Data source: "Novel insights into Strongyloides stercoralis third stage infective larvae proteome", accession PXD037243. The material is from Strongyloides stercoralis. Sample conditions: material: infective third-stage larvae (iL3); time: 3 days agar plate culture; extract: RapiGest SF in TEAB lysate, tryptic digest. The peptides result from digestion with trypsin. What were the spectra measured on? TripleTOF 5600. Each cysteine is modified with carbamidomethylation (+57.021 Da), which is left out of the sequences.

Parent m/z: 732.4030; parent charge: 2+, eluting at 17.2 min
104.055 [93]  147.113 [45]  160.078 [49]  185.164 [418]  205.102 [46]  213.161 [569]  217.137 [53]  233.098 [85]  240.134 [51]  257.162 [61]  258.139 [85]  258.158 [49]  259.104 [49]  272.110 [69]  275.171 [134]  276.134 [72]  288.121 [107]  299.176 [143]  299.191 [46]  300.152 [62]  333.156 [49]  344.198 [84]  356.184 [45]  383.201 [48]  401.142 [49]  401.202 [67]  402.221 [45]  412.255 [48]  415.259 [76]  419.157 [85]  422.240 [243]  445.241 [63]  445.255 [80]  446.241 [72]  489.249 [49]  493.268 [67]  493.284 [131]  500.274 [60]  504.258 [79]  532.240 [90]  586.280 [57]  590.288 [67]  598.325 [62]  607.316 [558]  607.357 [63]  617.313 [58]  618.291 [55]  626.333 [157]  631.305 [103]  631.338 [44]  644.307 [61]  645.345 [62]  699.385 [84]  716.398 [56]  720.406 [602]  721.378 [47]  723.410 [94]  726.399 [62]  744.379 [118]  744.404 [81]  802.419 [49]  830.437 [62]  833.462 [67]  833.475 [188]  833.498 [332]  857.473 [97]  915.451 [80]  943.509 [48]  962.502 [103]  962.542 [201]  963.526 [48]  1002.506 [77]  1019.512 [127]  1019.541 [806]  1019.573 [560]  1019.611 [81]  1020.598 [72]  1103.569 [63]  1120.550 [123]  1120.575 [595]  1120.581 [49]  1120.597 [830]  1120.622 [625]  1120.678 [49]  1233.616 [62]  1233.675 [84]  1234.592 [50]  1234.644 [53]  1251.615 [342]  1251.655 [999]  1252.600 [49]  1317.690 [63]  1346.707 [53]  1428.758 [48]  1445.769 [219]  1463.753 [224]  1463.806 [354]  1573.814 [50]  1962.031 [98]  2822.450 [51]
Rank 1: VLMTGELINAFQK
Assignment confidence: 0.99
Close rivals: n/a
PTMs: none; Calculated mass: 1462.7854 Da; Explained intensity: 54%; Observed mass: 1462.791 Da
Assignments: 147.113 = y(1) +K, 275.171 = y(2) +Q, 422.240 = y(3) +F, 493.284 = y(4) +A, 607.316 = y(5) +N, 720.406 = y(6) +I, 833.498 = y(7) +L, 962.542 = y(8) +E, 1019.541 = y(9) +G, 1120.597 = y(10) +T, 1251.655 = y(11) +M, 626.333 = y(11)^2, 213.161 = b(2) +VL, 344.198 = b(3) +M, 445.255 = b(4) +T, 631.305 = b(6) +GE, 744.404 = b(7) +L, 857.473 = b(8) +I, 1317.690 = b(12), 257.162 = y(2)-H2O, 590.288 = y(5)-NH3, 1002.506 = y(9)-NH3, 1103.569 = y(10)-NH3, 1233.616 = y(11)-H2O, 1234.592 = y(11)-NH3, 617.313 = y(11)-H2O^2, 1346.707 = y(12)-H2O, 726.399 = b(7)-H2O, 185.164 = a(2), 716.398 = a(7), 205.102 = internal MT-CO, 233.098 = internal MT, 276.134 = internal FQ, 288.121 = internal TGE, 333.156 = internal NAF, 401.202 = internal TGEL, 412.255 = internal LINA, 419.157 = internal MTGE, 446.241 = internal INAF, 104.055 = imm M